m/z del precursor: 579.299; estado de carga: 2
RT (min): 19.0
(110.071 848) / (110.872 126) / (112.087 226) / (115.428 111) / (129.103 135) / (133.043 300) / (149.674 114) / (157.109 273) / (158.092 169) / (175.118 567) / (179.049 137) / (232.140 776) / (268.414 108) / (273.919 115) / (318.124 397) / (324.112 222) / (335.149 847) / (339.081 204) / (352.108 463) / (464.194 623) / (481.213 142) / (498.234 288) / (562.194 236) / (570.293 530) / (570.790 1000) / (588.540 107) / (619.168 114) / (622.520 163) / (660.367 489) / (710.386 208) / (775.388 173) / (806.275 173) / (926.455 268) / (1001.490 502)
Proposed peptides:
- RPEDVISEGR (0.99)
Formula: C47H80N16O18 | Matched intensity: 49% | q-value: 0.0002 | Protein's organism: Homo sapiens | Residues whose order the peaks leave open: P2-E3, V5-I6, S7-E8
Explained peaks: y1+ (175.118); y2+ (232.140); y6+ (660.367); y7+ (775.388); y9+ (1001.490); b4+ (498.234); b6+ (710.386); b8+ (926.455); y1-H2O+ (157.109); y1-NH3+ (158.092); precursor-H2O++ (570.293); precursor-NH3++ (570.790); imm(R-NH3) (112.087)

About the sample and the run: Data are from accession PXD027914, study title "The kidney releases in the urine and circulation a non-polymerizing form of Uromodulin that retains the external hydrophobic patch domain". The sample was sourced from Homo sapiens. Recorded for this sample: material: urine; method: Orbitrap Exploris 480, FAIMS 3 compensation voltages, 180 min gradient. Protease used: trypsin. Frag. method: HCD.